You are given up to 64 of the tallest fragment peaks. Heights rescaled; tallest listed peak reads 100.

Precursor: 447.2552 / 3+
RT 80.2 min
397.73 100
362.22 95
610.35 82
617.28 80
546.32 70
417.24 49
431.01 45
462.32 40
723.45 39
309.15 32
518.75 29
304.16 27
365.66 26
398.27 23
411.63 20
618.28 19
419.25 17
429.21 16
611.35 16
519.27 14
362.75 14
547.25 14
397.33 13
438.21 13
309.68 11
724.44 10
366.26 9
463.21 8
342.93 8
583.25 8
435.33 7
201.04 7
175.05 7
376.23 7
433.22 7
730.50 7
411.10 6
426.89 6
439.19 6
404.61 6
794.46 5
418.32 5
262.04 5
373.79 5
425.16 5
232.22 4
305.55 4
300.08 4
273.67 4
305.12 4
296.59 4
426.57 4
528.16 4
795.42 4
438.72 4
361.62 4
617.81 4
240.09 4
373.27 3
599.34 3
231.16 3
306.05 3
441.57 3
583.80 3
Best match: (tmtpro)-GTFLAELER (confidence 0.99)
Modified residues: a TMTpro tag on the N-terminus | Chemical formula: C54[13C]7H99N13[15N]2O18 | Monoisotopic mass: 1338.7468 Da | Error: -2.3 ppm | Share of listed intensity explained: 67% | Backbone bonds with an ion: 6 of 8 | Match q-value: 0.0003 | Protein: DUF676 domain-containing protein (KY5_3666, A0A291QB45) | Protein's organism: Streptomyces formicae | Observed mass: 1338.744 Da | Order not shown by the fragments: G1-F3
Fragment annotation:
ion	m/z
y1	175.05
y4^2	273.67
y2	304.16
y5^2	309.15
b1 or b4^2	362.22
y6^2	365.66
b5^2	397.73
y3	417.24
y3 M+1	418.32
a2	435.33
b6^2	462.32
b7^2	518.75
y4	546.32
y4 M+1	547.25
y5-H2O	599.34
b3	610.35
b3 M+1	611.35
y5	617.28
b4	723.45
b4 M+1	724.44
y6	730.50
b5	794.46

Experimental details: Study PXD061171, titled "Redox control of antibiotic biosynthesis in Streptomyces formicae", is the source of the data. Organism(s): Streptomyces formicae. The sample: material: whole-cell biomass; medium: SFM agar; time: 5 days growth. Proteins were subjected to digestion with trypsin. For these measurements the instrument was Orbitrap Eclipse and fragmentation was done by CID. Fragment masses are of low resolution, good to about 0.5 m/z.